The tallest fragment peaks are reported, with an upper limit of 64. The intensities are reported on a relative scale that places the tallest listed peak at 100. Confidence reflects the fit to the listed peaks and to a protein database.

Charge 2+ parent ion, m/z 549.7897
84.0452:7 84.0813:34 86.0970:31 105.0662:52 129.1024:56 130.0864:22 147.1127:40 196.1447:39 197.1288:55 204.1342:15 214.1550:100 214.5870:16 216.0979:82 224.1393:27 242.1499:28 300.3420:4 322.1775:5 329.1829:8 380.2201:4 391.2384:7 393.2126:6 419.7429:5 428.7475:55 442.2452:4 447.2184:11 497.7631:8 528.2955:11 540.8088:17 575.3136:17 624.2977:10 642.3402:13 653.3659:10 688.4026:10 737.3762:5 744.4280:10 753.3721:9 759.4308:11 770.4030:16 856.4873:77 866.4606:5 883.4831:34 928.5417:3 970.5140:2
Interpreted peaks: y1 147.1127 | y3 391.2384 | y4 528.2955 | y5 642.3402 | y6 770.4030 | y7 883.4831 | y7²⁺ 442.2452 | b2 216.0979 | b3 329.1829 | y1-H2O 129.1024 | y1-NH3 130.0864 | y6-NH3 753.3721 | y7-NH3 866.4606 | y8-NH3²⁺ 497.7631 | immonium Q-NH3 84.0452 | immonium K-NH3 84.0813 | immonium L/I 86.0970
Proposed peptides: {"SQLQNHMLK": "secure, 99%"}
Mods: none | Chemical formula: C46H79N15O14S | Error: -0.3 ppm | Stretches of unproven order: S1-Q2, M7-L8

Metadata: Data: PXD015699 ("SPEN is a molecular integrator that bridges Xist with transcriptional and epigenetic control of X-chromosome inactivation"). Species: Mus musculus. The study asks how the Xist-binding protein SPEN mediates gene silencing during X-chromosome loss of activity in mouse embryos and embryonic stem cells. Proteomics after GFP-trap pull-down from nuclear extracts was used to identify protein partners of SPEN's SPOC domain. Sample details: material: nuclear extract; extract: GFP-trap immunoprecipitate. Protease used: trypsin. The peptide ions were fragmented by HCD; the mass spectrometer was Q Exactive HF-X.